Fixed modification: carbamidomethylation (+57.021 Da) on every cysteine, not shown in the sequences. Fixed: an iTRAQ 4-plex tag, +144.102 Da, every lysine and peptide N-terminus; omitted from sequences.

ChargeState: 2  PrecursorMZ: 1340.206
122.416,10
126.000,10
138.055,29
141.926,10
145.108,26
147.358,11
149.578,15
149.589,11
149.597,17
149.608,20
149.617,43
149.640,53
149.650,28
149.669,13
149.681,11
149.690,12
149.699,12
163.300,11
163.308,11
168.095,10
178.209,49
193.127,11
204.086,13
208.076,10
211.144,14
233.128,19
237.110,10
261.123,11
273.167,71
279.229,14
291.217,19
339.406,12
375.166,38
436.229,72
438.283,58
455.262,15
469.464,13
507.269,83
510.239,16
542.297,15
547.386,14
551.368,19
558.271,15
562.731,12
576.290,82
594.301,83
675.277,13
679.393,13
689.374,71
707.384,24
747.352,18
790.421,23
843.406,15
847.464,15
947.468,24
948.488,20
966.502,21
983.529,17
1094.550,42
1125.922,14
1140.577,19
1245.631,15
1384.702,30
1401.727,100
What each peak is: y6 (747.352), y8 +SL (947.468), y12 (1401.727), b1 +Q (273.167), b2 +Y (436.229), b3 +A (507.269), b4 +S (594.301), b5 +L (707.384), b8 +TGT (966.502), b9 +Q (1094.550), y4-NH3 (510.239), y7-NH3 (843.406), y12-NH3 (1384.702), b4-H2O (576.290), b5-H2O (689.374), b6-H2O (790.421), b8-H2O (948.488), a5 (679.393), int LP (211.144), int PPLF (455.262), int PPLFS (542.297), tag ion (145.108)
Peptide call: QYASLTGTQALPPLFSLGYHQSR 90%
Modifications: only the fixed ones
Elemental formula: C119[13C]3H187N32[15N]O35
Theoretical neutral mass: 2678.3938 Da
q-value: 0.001
Protein's organism: Mus musculus
Precursor neutral mass: 2678.397 Da
Residues the ladder does not order: T6-T8, A10-L11, P12-F15, S16-L17, G18-R23

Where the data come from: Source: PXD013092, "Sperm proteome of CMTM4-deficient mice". Organism(s): Mus musculus. Experimental condition: material: sperm; itraq mix: Cmtm4 knockout and wild type. Digested with trypsin. Note that the instrument was Q Exactive.